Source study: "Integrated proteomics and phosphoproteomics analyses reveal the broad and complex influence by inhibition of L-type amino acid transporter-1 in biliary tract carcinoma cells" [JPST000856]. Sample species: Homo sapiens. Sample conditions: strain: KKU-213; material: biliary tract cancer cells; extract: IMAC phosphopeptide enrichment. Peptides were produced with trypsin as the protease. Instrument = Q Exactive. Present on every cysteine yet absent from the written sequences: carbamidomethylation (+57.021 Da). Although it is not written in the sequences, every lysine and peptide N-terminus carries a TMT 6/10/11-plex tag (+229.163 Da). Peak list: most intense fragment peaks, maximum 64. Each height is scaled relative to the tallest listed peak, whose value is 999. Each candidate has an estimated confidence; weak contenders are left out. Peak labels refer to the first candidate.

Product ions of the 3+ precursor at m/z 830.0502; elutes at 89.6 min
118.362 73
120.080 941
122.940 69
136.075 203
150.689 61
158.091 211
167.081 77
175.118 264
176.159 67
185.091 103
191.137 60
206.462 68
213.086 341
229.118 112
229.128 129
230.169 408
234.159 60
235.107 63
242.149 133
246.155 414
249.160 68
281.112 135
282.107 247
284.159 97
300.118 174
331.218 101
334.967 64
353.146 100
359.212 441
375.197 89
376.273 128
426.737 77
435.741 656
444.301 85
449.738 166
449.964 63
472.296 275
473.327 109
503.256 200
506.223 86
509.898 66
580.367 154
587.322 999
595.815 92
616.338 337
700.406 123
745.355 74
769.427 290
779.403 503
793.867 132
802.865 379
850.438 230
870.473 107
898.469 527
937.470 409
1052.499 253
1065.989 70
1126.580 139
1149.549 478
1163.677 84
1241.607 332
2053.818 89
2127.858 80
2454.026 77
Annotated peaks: 175.118 [y1], 246.155 [y2], 375.197 [y3], 503.256 [y4], 616.338 [y5], 779.403 [y6], 850.438 [y7], 937.470 [y8], 1052.499 [y9], 1149.549 [y10], 359.212 [b1], 472.296 [b2], 587.322 [b3], 700.406 [b4], 158.091 [y1-NH3], 229.128 [y2-NH3], 769.427 [b5-H3PO4], 898.469 [b6-H3PO4], 1126.580 [b8-H3PO4], 1241.607 [b9-H3PO4], 331.218 [a1], 444.301 [a2], 185.091 [internal DP-CO], 213.086 [internal DP], 229.118 [internal LD], 235.107 [internal AY], 242.149 [internal LQ], 282.107 [internal PDS-H2O], 300.118 [internal PDS], 136.075 [imm(Y)], 230.169 [intact tag]
Peptide candidates:
1. ELDLS[Phospho]ELDDPDSAYLQEAR: secure
PTMs: phosphorylation on S5 | Elemental formula: C100[13C]4H164N24[15N]O43P | Precursor error: +1.2 ppm | Cleavages seen: 14 of 18 | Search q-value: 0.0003 | From protein: Death domain-associated protein 6 (DAXX, Q9UER7) | Location: 209-227 | Species: Homo sapiens | Order not shown by the fragments: S5-D9